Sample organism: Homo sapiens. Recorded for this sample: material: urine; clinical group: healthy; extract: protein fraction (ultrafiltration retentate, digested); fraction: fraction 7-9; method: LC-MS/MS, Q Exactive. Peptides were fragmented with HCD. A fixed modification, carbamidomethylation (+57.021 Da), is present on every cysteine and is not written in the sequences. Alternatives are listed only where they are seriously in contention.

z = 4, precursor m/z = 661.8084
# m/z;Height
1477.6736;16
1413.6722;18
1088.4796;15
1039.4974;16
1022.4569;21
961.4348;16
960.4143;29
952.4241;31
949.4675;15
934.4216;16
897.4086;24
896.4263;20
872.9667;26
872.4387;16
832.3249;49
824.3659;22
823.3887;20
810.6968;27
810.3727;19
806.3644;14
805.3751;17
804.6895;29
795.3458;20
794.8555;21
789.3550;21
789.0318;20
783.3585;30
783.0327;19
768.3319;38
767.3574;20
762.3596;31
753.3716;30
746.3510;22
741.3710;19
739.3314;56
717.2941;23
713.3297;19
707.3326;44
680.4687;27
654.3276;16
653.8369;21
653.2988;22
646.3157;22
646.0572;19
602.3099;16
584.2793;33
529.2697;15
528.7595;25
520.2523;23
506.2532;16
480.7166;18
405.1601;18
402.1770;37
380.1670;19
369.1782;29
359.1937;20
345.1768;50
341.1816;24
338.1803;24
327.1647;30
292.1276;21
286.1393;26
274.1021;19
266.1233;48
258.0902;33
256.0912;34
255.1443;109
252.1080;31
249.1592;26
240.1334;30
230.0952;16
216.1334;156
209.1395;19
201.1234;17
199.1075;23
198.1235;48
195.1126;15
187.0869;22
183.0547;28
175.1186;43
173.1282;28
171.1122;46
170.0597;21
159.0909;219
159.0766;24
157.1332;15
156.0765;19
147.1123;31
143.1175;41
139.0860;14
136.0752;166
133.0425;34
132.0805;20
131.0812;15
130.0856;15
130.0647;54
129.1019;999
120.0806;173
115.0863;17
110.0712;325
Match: SKEGSIWNHQPCFLKDWEM(ox)HV
Reliability: 0.99
Chemical formula: C118H170N32O34S2
Monoisotopic mass: 2643.1999 Da
Precursor error: +1.7 ppm
Intensity explained: 40%
Protein: Vesicular integral-membrane protein VIP36 (LMAN2, Q12907)
Position in protein: 96-116
Organism: Homo sapiens
Annotation: {"110.0712": "H immonium", "159.0909": "W immonium", "120.0806": "F immonium", "216.1334": "b2", "255.1443": "y2", "739.3314": "y11(2+)", "345.1768": "b3", "832.3249": "y6", "198.1235": "b2-H2O", "707.3326": "y11-CH4SO(2+)", "768.3319": "y6-CH4SO", "402.1770": "y3", "133.0425": "C(cam) immonium", "256.0912": "int EGS-H2O", "584.2793": "b10(2+)", "327.1647": "b3-H2O", "960.4143": "y7", "338.1803": "y3-CH4SO", "199.1075": "b2-NH3", "717.2941": "y5", "520.2523": "b9(2+)", "653.2988": "y5-CH4SO", "794.8555": "y12-NH3(2+)", "1022.4569": "b9-NH3", "896.4263": "y7-CH4SO", "767.3574": "y18(3+)", "274.1021": "int EGS", "810.3727": "y19(3+)", "380.1670": "int NHQ", "405.1601": "int PCF", "480.7166": "y7(2+)", "602.3099": "b6", "1039.4974": "b9", "1477.6736": "y11"}